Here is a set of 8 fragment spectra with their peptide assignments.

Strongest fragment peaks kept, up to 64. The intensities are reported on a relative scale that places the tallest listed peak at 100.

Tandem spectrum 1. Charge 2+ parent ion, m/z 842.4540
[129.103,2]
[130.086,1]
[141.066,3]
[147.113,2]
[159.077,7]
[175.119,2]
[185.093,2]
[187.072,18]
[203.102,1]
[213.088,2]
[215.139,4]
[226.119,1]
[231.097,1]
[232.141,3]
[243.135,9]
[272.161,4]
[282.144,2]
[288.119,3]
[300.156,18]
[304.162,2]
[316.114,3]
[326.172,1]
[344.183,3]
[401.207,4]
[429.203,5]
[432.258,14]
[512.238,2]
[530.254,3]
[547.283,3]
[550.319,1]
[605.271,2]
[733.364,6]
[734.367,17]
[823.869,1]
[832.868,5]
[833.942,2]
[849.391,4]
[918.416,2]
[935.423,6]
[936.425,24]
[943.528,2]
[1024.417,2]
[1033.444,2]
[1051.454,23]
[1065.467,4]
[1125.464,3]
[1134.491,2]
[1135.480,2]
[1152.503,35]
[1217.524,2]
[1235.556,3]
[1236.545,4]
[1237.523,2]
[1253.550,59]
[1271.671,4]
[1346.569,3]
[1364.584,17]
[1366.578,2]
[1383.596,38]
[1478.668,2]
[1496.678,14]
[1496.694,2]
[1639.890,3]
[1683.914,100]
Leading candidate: LTGSPERPVLTTAEGR (confidence 90%)
Explained intensity: 22%
Cleavages seen: 6 of 15
Organism: Streptomyces rimosus
Neutral mass: 1682.893 Da
Peaks accounted for:
[129.103,2] [?]
[130.086,1] [?]
[141.066,3] [?]
[147.113,2] [?]
[159.077,7] [?]
[175.119,2] [y1]
[185.093,2] [?]
[187.072,18] [?]
[203.102,1] [?]
[213.088,2] [?]
[215.139,4] [b2]
[226.119,1] [?]
[231.097,1] [?]
[232.141,3] [y2]
[243.135,9] [?]
[272.161,4] [b3]
[282.144,2] [?]
[288.119,3] [?]
[300.156,18] [?]
[304.162,2] [?]
[316.114,3] [?]
[326.172,1] [?]
[344.183,3] [?]
[401.207,4] [?]
[429.203,5] [?]
[432.258,14] [?]
[512.238,2] [?]
[530.254,3] [?]
[547.283,3] [?]
[550.319,1] [y10 2+]
[605.271,2] [?]
[733.364,6] [?]
[734.367,17] [?]
[823.869,1] [?]
[832.868,5] [?]
[833.942,2] [prec-NH3 2+]
[849.391,4] [?]
[918.416,2] [?]
[935.423,6] [?]
[936.425,24] [?]
[943.528,2] [y9]
[1024.417,2] [?]
[1033.444,2] [?]
[1051.454,23] [?]
[1065.467,4] [?]
[1125.464,3] [?]
[1134.491,2] [?]
[1135.480,2] [?]
[1152.503,35] [?]
[1217.524,2] [?]
[1235.556,3] [?]
[1236.545,4] [?]
[1237.523,2] [?]
[1253.550,59] [?]
[1271.671,4] [?]
[1346.569,3] [?]
[1364.584,17] [?]
[1366.578,2] [?]
[1383.596,38] [?]
[1478.668,2] [?]
[1496.678,14] [?]
[1496.694,2] [?]
[1639.890,3] [?]
[1683.914,100] [prec]

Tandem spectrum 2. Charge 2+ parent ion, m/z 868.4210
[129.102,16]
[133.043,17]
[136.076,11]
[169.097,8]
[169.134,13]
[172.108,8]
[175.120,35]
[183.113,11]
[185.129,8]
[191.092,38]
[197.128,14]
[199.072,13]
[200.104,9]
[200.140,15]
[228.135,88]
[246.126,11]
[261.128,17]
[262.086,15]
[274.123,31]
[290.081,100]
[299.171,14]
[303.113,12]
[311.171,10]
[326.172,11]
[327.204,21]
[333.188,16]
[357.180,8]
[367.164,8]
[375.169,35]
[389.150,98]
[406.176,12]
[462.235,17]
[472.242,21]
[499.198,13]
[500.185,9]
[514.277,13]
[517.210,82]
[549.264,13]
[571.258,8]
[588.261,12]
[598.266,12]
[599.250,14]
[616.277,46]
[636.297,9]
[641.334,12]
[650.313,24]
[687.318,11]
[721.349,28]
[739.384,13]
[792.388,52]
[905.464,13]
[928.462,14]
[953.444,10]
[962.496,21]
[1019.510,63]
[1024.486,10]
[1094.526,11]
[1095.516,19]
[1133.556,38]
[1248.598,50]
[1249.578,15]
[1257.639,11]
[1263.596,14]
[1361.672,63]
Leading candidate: AGVM[Oxidation]LDNGGLAATSEGTR (confidence 99%)
Explained intensity: 45%
Cleavages seen: 14 of 17
Organism: Streptomyces rimosus
Neutral mass: 1734.827 Da
Peaks accounted for:
[129.102,16] [?]
[133.043,17] [?]
[136.076,11] [?]
[169.097,8] [?]
[169.134,13] [?]
[172.108,8] [?]
[175.120,35] [y1]
[183.113,11] [?]
[185.129,8] [internal LA]
[191.092,38] [?]
[197.128,14] [?]
[199.072,13] [?]
[200.104,9] [?]
[200.140,15] [a3]
[228.135,88] [b3]
[246.126,11] [?]
[261.128,17] [internal M[Oxidation]L]
[262.086,15] [?]
[274.123,31] [?]
[290.081,100] [?]
[299.171,14] [internal GGLA]
[303.113,12] [?]
[311.171,10] [b4-CH4SO]
[326.172,11] [?]
[327.204,21] [?]
[333.188,16] [y3]
[357.180,8] [?]
[367.164,8] [?]
[375.169,35] [b4]
[389.150,98] [?]
[406.176,12] [?]
[462.235,17] [y4]
[472.242,21] [?]
[499.198,13] [?]
[500.185,9] [?]
[514.277,13] [?]
[517.210,82] [?]
[549.264,13] [y5]
[571.258,8] [?]
[588.261,12] [?]
[598.266,12] [?]
[599.250,14] [?]
[616.277,46] [y13-NH3 2+]
[636.297,9] [?]
[641.334,12] [?]
[650.313,24] [y6]
[687.318,11] [?]
[721.349,28] [y7]
[739.384,13] [?]
[792.388,52] [y8]
[905.464,13] [y9]
[928.462,14] [?]
[953.444,10] [?]
[962.496,21] [y10]
[1019.510,63] [y11]
[1024.486,10] [?]
[1094.526,11] [?]
[1095.516,19] [?]
[1133.556,38] [y12]
[1248.598,50] [y13]
[1249.578,15] [?]
[1257.639,11] [?]
[1263.596,14] [?]
[1361.672,63] [y14]

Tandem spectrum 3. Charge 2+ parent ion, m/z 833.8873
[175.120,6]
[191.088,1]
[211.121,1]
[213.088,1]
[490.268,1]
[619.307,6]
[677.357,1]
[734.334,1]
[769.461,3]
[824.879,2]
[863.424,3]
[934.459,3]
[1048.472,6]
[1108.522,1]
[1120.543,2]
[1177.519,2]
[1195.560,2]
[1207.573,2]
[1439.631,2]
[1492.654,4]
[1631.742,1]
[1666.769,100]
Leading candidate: ARDESGGFIDEVTDR (confidence 99%)
Explained intensity: 89%
Cleavages seen: 7 of 14
Organism: Streptomyces rimosus
Neutral mass: 1665.760 Da
Peaks accounted for:
[175.120,6] [y1]
[191.088,1] [?]
[211.121,1] [b2-NH3]
[213.088,1] [?]
[490.268,1] [y4]
[619.307,6] [y5]
[677.357,1] [?]
[734.334,1] [y6]
[769.461,3] [?]
[824.879,2] [prec-H2O 2+]
[863.424,3] [?]
[934.459,3] [?]
[1048.472,6] [b10]
[1108.522,1] [y10]
[1120.543,2] [?]
[1177.519,2] [b11]
[1195.560,2] [y11]
[1207.573,2] [?]
[1439.631,2] [y13]
[1492.654,4] [b14]
[1631.742,1] [?]
[1666.769,100] [prec]

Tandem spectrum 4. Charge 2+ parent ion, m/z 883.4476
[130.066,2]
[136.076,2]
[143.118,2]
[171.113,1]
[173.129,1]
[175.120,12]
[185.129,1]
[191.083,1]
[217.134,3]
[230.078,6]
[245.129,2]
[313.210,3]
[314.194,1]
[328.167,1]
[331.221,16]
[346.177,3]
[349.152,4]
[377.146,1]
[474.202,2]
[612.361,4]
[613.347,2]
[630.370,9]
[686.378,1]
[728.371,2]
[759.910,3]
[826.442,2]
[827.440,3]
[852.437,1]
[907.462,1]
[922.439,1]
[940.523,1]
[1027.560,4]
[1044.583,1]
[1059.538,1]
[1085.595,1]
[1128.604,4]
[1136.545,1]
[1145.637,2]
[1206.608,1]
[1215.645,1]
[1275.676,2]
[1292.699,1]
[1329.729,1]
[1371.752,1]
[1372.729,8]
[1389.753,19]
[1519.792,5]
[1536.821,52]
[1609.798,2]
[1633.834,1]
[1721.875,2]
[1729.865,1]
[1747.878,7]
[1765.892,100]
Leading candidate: GGDFPFTSLVDLADRR (confidence 99%)
Explained intensity: 90%
Cleavages seen: 9 of 15
Organism: Streptomyces rimosus
Neutral mass: 1764.881 Da
Peaks accounted for:
[130.066,2] [?]
[136.076,2] [?]
[143.118,2] [?]
[171.113,1] [?]
[173.129,1] [?]
[175.120,12] [y1]
[185.129,1] [internal LA]
[191.083,1] [?]
[217.134,3] [internal FP-CO]
[230.078,6] [b3]
[245.129,2] [internal FP]
[313.210,3] [y2-H2O]
[314.194,1] [y2-NH3]
[328.167,1] [internal PFT-H2O]
[331.221,16] [y2]
[346.177,3] [internal PFT]
[349.152,4] [a4]
[377.146,1] [b4]
[474.202,2] [b5]
[612.361,4] [y5-H2O]
[613.347,2] [y5-NH3]
[630.370,9] [y5]
[686.378,1] [y12-H2O 2+]
[728.371,2] [y6-NH3]
[759.910,3] [y13-H2O 2+]
[826.442,2] [?]
[827.440,3] [y7-NH3]
[852.437,1] [?]
[907.462,1] [?]
[922.439,1] [b9]
[940.523,1] [y8-NH3]
[1027.560,4] [y9-NH3]
[1044.583,1] [y9]
[1059.538,1] [?]
[1085.595,1] [?]
[1128.604,4] [y10-NH3]
[1136.545,1] [?]
[1145.637,2] [y10]
[1206.608,1] [?]
[1215.645,1] [?]
[1275.676,2] [y11-NH3]
[1292.699,1] [y11]
[1329.729,1] [?]
[1371.752,1] [y12-H2O]
[1372.729,8] [y12-NH3]
[1389.753,19] [y12]
[1519.792,5] [y13-NH3]
[1536.821,52] [y13]
[1609.798,2] [?]
[1633.834,1] [y14-H2O]
[1721.875,2] [?]
[1729.865,1] [?]
[1747.878,7] [?]
[1765.892,100] [prec]

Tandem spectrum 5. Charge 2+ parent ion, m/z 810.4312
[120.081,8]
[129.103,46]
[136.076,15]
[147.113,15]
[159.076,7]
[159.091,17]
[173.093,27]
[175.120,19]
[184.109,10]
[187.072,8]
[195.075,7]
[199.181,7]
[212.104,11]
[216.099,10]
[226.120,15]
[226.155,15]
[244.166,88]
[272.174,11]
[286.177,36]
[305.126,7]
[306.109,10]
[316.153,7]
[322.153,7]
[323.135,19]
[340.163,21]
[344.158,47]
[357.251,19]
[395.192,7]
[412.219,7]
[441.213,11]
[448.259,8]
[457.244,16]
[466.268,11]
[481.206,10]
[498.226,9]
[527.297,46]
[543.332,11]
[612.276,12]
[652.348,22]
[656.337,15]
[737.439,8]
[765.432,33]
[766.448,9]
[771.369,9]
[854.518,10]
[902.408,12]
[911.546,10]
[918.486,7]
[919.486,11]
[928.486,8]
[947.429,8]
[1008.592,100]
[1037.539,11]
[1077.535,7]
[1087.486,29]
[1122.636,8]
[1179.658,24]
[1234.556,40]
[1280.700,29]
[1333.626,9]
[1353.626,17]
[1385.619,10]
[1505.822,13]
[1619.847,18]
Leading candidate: NPQTGNPGPTLWLPK (confidence 99%)
Explained intensity: 52%
Cleavages seen: 12 of 14
Organism: Streptomyces rimosus
Neutral mass: 1618.848 Da
Peaks accounted for:
[120.081,8] [?]
[129.103,46] [y1-H2O]
[136.076,15] [?]
[147.113,15] [y1]
[159.076,7] [internal TG]
[159.091,17] [imm. W]
[173.093,27] [?]
[175.120,19] [?]
[184.109,10] [a2]
[187.072,8] [?]
[195.075,7] [b2-NH3]
[199.181,7] [?]
[212.104,11] [b2]
[216.099,10] [?]
[226.120,15] [internal PQ]
[226.155,15] [y2-H2O]
[244.166,88] [y2]
[272.174,11] [?]
[286.177,36] [?]
[305.126,7] [?]
[306.109,10] [?]
[316.153,7] [?]
[322.153,7] [b3-H2O]
[323.135,19] [b3-NH3]
[340.163,21] [b3]
[344.158,47] [?]
[357.251,19] [y3]
[395.192,7] [?]
[412.219,7] [?]
[441.213,11] [b4]
[448.259,8] [?]
[457.244,16] [?]
[466.268,11] [internal PGPTL]
[481.206,10] [b5-NH3]
[498.226,9] [?]
[527.297,46] [?]
[543.332,11] [y4]
[612.276,12] [b6]
[652.348,22] [internal PGPTLW]
[656.337,15] [?]
[737.439,8] [?]
[765.432,33] [?]
[766.448,9] [?]
[771.369,9] [?]
[854.518,10] [y7]
[902.408,12] [?]
[911.546,10] [y8]
[918.486,7] [?]
[919.486,11] [?]
[928.486,8] [?]
[947.429,8] [b10-NH3]
[1008.592,100] [y9]
[1037.539,11] [?]
[1077.535,7] [b11]
[1087.486,29] [?]
[1122.636,8] [y10]
[1179.658,24] [y11]
[1234.556,40] [?]
[1280.700,29] [y12]
[1333.626,9] [?]
[1353.626,17] [?]
[1385.619,10] [?]
[1505.822,13] [y14]
[1619.847,18] [?]

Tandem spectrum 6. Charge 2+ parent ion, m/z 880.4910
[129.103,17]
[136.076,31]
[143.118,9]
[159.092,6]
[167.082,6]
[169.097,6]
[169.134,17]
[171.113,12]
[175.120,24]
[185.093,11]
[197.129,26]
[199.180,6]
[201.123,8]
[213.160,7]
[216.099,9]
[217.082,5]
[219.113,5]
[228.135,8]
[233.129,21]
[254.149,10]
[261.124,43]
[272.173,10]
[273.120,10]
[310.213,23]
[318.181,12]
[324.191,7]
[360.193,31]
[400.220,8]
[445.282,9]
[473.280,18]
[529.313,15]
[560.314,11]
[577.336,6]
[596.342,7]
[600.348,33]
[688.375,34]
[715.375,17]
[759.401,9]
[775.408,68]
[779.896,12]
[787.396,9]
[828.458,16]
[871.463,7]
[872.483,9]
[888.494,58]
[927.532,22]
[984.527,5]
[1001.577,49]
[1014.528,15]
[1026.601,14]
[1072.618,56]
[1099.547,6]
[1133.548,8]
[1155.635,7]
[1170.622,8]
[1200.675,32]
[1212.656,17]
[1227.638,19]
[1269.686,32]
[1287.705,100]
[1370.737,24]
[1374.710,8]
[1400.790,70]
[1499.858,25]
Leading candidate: YPVLSQALLSGASGQLR (confidence 99%)
Explained intensity: 69%
Cleavages seen: 12 of 16
Organism: Streptomyces rimosus
Neutral mass: 1758.967 Da
Peaks accounted for:
[129.103,17] [?]
[136.076,31] [imm. Y]
[143.118,9] [?]
[159.092,6] [?]
[167.082,6] [?]
[169.097,6] [?]
[169.134,17] [internal PV-CO]
[171.113,12] [?]
[175.120,24] [y1]
[185.093,11] [?]
[197.129,26] [internal PV]
[199.180,6] [?]
[201.123,8] [internal LS]
[213.160,7] [internal VL]
[216.099,9] [internal SQ]
[217.082,5] [?]
[219.113,5] [?]
[228.135,8] [?]
[233.129,21] [a2]
[254.149,10] [?]
[261.124,43] [b2]
[272.173,10] [?]
[273.120,10] [internal SGQ]
[310.213,23] [internal PVL]
[318.181,12] [?]
[324.191,7] [?]
[360.193,31] [b3]
[400.220,8] [internal LSQA]
[445.282,9] [a4]
[473.280,18] [b4]
[529.313,15] [?]
[560.314,11] [b5]
[577.336,6] [?]
[596.342,7] [internal PVLSQA]
[600.348,33] [?]
[688.375,34] [b6]
[715.375,17] [?]
[759.401,9] [b7]
[775.408,68] [y8]
[779.896,12] [?]
[787.396,9] [?]
[828.458,16] [?]
[871.463,7] [y9-NH3]
[872.483,9] [b8]
[888.494,58] [y9]
[927.532,22] [?]
[984.527,5] [?]
[1001.577,49] [y10]
[1014.528,15] [?]
[1026.601,14] [?]
[1072.618,56] [b10]
[1099.547,6] [?]
[1133.548,8] [?]
[1155.635,7] [?]
[1170.622,8] [?]
[1200.675,32] [b12]
[1212.656,17] [?]
[1227.638,19] [?]
[1269.686,32] [b13-H2O]
[1287.705,100] [b13]
[1370.737,24] [?]
[1374.710,8] [?]
[1400.790,70] [y14]
[1499.858,25] [y15]

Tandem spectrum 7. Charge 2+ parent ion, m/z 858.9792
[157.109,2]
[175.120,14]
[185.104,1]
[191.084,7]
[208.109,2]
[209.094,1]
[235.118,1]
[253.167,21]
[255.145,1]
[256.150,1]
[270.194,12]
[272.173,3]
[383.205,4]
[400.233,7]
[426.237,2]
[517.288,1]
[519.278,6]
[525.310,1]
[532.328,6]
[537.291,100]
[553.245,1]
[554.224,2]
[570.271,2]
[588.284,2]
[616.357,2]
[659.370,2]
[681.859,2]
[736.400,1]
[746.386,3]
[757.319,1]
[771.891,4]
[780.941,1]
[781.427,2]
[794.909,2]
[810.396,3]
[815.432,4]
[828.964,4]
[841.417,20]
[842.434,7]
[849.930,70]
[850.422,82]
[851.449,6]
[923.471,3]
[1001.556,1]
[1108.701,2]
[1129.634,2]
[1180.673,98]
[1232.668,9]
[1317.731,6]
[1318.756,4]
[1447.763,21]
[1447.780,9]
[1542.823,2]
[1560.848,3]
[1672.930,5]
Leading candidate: IRPGGTLVISADHPGAR (confidence 90%)
Explained intensity: 51%
Cleavages seen: 7 of 16
Organism: Streptomyces rimosus
Neutral mass: 1715.944 Da
Peaks accounted for:
[157.109,2] [y1-H2O]
[175.120,14] [y1]
[185.104,1] [?]
[191.084,7] [?]
[208.109,2] [?]
[209.094,1] [?]
[235.118,1] [internal HP]
[253.167,21] [b2-NH3]
[255.145,1] [?]
[256.150,1] [?]
[270.194,12] [b2]
[272.173,3] [?]
[383.205,4] [y4-NH3]
[400.233,7] [y4]
[426.237,2] [internal PGGTL]
[517.288,1] [?]
[519.278,6] [?]
[525.310,1] [?]
[532.328,6] [?]
[537.291,100] [y5]
[553.245,1] [?]
[554.224,2] [?]
[570.271,2] [?]
[588.284,2] [?]
[616.357,2] [?]
[659.370,2] [b13 2+]
[681.859,2] [?]
[736.400,1] [b15 2+]
[746.386,3] [?]
[757.319,1] [?]
[771.891,4] [?]
[780.941,1] [?]
[781.427,2] [?]
[794.909,2] [?]
[810.396,3] [y8]
[815.432,4] [?]
[828.964,4] [?]
[841.417,20] [?]
[842.434,7] [?]
[849.930,70] [?]
[850.422,82] [?]
[851.449,6] [?]
[923.471,3] [y9]
[1001.556,1] [?]
[1108.701,2] [?]
[1129.634,2] [?]
[1180.673,98] [b12]
[1232.668,9] [?]
[1317.731,6] [b13]
[1318.756,4] [?]
[1447.763,21] [y15]
[1447.780,9] [?]
[1542.823,2] [?]
[1560.848,3] [?]
[1672.930,5] [?]

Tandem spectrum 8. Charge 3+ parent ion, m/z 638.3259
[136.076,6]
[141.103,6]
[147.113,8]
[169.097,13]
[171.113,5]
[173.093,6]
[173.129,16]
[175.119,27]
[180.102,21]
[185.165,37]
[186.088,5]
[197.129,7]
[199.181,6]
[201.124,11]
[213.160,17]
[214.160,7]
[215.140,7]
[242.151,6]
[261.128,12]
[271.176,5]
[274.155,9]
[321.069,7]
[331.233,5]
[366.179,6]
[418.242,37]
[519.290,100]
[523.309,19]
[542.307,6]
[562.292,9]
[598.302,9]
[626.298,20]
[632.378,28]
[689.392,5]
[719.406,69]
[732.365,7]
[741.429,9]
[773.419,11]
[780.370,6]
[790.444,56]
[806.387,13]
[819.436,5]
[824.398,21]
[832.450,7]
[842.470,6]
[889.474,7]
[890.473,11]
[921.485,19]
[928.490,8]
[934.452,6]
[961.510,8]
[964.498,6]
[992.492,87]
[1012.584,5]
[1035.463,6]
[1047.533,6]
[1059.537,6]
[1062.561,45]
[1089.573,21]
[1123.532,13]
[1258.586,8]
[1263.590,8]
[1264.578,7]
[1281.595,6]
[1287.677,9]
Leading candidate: LM[Oxidation]VEHPTPAMASITGSVR (confidence 99%)
Explained intensity: 66%
Cleavages seen: 10 of 17
Organism: Streptomyces rimosus
Neutral mass: 1911.956 Da
Peaks accounted for:
[136.076,6] [?]
[141.103,6] [internal PA-CO]
[147.113,8] [?]
[169.097,13] [internal PA]
[171.113,5] [?]
[173.093,6] [?]
[173.129,16] [internal SI-CO]
[175.119,27] [y1]
[180.102,21] [?]
[185.165,37] [?]
[186.088,5] [?]
[197.129,7] [b2-CH4SO]
[199.181,6] [?]
[201.124,11] [internal SI]
[213.160,17] [?]
[214.160,7] [?]
[215.140,7] [internal IT]
[242.151,6] [?]
[261.128,12] [b2]
[271.176,5] [?]
[274.155,9] [?]
[321.069,7] [?]
[331.233,5] [?]
[366.179,6] [internal VEH]
[418.242,37] [y4]
[519.290,100] [y5]
[523.309,19] [?]
[542.307,6] [?]
[562.292,9] [?]
[598.302,9] [a5]
[626.298,20] [b5]
[632.378,28] [y6]
[689.392,5] [?]
[719.406,69] [y7]
[732.365,7] [?]
[741.429,9] [?]
[773.419,11] [y8-NH3]
[780.370,6] [?]
[790.444,56] [y8]
[806.387,13] [b7-H2O]
[819.436,5] [?]
[824.398,21] [b7]
[832.450,7] [?]
[842.470,6] [?]
[889.474,7] [?]
[890.473,11] [?]
[921.485,19] [y9]
[928.490,8] [b9-CH4SO]
[934.452,6] [?]
[961.510,8] [?]
[964.498,6] [a9]
[992.492,87] [b9]
[1012.584,5] [?]
[1035.463,6] [?]
[1047.533,6] [?]
[1059.537,6] [b10-CH4SO]
[1062.561,45] [?]
[1089.573,21] [y11]
[1123.532,13] [b10]
[1258.586,8] [?]
[1263.590,8] [b12-H2O]
[1264.578,7] [?]
[1281.595,6] [b12]
[1287.677,9] [y13]

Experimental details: The sample originates from Streptomyces rimosus subsp. rimosus. The sample was digested using trypsin. Analysis was carried out on Q Exactive HF. The peak lists were processed by MaxQuant, which moves fragments of known charge to their 1+ m/z.